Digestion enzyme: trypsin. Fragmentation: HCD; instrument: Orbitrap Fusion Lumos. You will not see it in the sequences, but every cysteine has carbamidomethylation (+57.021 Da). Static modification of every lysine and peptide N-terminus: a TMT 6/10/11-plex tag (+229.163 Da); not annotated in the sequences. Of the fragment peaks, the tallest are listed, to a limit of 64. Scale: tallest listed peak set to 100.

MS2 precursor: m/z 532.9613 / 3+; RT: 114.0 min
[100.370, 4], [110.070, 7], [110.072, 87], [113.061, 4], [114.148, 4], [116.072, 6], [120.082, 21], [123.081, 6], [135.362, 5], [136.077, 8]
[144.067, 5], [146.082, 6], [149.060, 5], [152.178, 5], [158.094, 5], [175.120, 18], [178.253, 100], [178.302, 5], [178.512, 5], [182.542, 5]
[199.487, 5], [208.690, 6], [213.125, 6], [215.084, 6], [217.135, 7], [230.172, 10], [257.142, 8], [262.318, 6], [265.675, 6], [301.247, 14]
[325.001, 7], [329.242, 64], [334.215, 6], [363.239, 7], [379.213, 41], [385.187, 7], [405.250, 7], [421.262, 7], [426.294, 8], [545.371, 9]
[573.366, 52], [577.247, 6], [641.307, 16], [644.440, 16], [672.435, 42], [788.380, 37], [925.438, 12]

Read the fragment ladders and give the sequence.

Precursor m/z = 532.9613, charge = 3+, neutral mass = 1595.862 Da.

y ions, from the C-terminus, starting at water plus a proton (19.018):
y1 175.120: +156.102 = R
y3 379.213: +204.093 = perhaps F + G (order unknown)
y5 641.307: +262.094 = perhaps D + F, or M + M (order unknown)
y6 788.380: +147.073 = F
y7 925.438: +137.058 = H
Subtract the last y ion from the whole peptide (MH+): 671.43 = unidentified residues

b series, N-terminal end first, starting from the mass of a proton (1.007):
b1 329.242: +328.235 = V with the terminal +229.16
b2 426.294: +97.052 = P
b3 573.366: +147.072 = F
b4 672.435: +99.069 = V

What the steps support is VPFVHF{262.094}{204.093}R; they leave the rest open.

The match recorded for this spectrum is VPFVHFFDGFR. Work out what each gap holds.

The gap of 262.094 is FD, calculated 262.095.
The gap of 204.093 is GF, calculated 204.090.
Calculated mass 1595.845 Da; observed 1595.862 Da.

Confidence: 99%
Peak identities: immonium H 110.072, immonium F 120.082, y1-NH3 158.094, y1 175.120, tag ion 230.172, a1 301.247, b1 329.242, y3 379.213, b5^2 405.250, b2 426.294, a3 545.371, b3 573.366, y5 641.307, a4 644.440, b4 672.435, y6 788.380, y7 925.438